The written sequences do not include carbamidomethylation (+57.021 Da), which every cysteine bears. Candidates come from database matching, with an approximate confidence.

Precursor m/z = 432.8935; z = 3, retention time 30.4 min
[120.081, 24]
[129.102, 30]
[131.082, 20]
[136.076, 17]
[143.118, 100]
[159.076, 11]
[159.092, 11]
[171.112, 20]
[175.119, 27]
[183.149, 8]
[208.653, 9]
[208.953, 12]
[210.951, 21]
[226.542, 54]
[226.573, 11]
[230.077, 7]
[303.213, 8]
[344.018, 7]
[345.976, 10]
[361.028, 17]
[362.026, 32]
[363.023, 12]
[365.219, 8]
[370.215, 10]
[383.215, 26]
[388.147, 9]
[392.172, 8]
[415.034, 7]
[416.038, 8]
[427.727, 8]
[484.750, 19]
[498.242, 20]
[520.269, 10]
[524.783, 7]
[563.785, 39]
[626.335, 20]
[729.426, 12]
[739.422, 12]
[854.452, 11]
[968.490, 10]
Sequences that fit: {"GLSANDLKDHAR": 0.99}
Mods: none; Chemical formula: C53H89N19O19; Mass error: +0.4 ppm; Share of listed intensity explained: 53%; Bonds covered: 9 of 11; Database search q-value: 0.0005; Source protein: Thioredoxin domain-containing protein (FOMPIDRAFT_1025585, S8DRG3); Position in protein: 70-81; Measured neutral mass: 1295.659 Da
Peak annotations: y1 175.119 | y3 383.215 | y4 498.242 | y5 626.335 | y6 739.422 | y6²⁺ 370.215 | y7 854.452 | y7²⁺ 427.727 | y8 968.490 | y8²⁺ 484.750 | y9²⁺ 520.269 | y10²⁺ 563.785 | b2 171.112 | a2 143.118 | int SA-CO 131.082 | int SA 159.076 | int ND 230.077 | int SAND 388.147

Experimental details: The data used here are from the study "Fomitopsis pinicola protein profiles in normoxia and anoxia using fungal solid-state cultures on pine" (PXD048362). Sample species: Fomitopsis pinicola. Proteins were digested with trypsin. Instrument for these spectra: Orbitrap Exploris 480.